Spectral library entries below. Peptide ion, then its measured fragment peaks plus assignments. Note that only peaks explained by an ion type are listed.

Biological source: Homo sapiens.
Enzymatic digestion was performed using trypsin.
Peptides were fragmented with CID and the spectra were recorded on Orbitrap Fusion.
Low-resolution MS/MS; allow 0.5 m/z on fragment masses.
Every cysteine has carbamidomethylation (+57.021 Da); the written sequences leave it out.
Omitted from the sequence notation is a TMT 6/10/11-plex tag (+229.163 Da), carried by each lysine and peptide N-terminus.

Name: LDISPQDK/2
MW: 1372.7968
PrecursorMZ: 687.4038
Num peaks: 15
343.26 139 b1
376.26 999 y1
402.33 170 y5^2
458.31 842 b2
491.12 122 y2
571.31 285 b3
658.34 432 b4
659.35 243 b4 13C
678.53 584 precursor-H2O^2
716.29 530 y4
717.45 185 y4 13C
803.33 526 y5
804.31 113 y5 13C
916.44 704 y6
998.32 833 b7
Confidence: high, 98%

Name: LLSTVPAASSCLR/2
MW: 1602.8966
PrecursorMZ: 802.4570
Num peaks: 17
315.33 79 a1
456.39 183 b2
543.38 143 b3
626.38 109 b4-H2O
644.33 213 b4
645.42 107 b4 13C
715.31 126 a5
743.32 425 b5
745.98 78 y7-H2O
793.43 449 precursor-H2O^2
861.43 999 y8
911.34 328 b7
960.30 147 y9
1061.33 168 y10
1148.27 292 y11
1261.37 321 y12
1262.41 116 y12 13C
Confidence: high, 99%

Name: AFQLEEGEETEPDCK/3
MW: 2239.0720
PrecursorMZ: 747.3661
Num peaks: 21
374.95 665 y4^2
376.32 194 y1
502.98 126 b7^2
536.37 999 y2
537.37 191 y2 13C
554.41 54 y7^2
567.54 461 b8^2
576.33 88 b3
622.93 53 b9-H2O^2
632.30 574 b9^2
651.32 129 y3
652.29 52 y3 13C
682.18 189 b10^2
689.38 142 b4
690.49 83 b4 13C
731.25 63 y4-NH3
738.26 702 b11-H2O^2
818.30 278 b5
877.22 181 y5
878.42 106 y5 13C
1492.67 145 b11
Confidence: high, 99%